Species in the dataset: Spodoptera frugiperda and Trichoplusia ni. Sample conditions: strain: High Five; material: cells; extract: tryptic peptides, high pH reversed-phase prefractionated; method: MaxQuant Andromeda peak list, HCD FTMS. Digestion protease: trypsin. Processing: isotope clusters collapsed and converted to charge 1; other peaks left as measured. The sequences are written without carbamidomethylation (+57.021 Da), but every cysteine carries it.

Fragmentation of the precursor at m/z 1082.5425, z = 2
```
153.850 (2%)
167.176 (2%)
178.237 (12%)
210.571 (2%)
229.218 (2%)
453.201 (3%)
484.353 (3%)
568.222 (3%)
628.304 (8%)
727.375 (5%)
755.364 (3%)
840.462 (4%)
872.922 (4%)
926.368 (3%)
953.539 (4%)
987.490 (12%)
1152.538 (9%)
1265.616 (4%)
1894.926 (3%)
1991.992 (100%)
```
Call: TAPPEEDTQEIIIVNEHTK
Probability: 0.90
Alternative assignments: none found
Precursor mass error: +0.4 ppm; Matched intensity: 75%; Cleavages seen: 6 of 18; From protein: Dynein axonemal assembly factor 1 homolog (LOC113499323, A0A7E5W4K1); Position in protein: 39-57; Taxon: Trichoplusia ni
Annotation:
453.201: internal-PPEE
568.222: internal-PPEED
628.304: y5
727.375: y6
840.462: y7
953.539: y8
987.490: y17-H2O++
1894.926: y16
1991.992: y17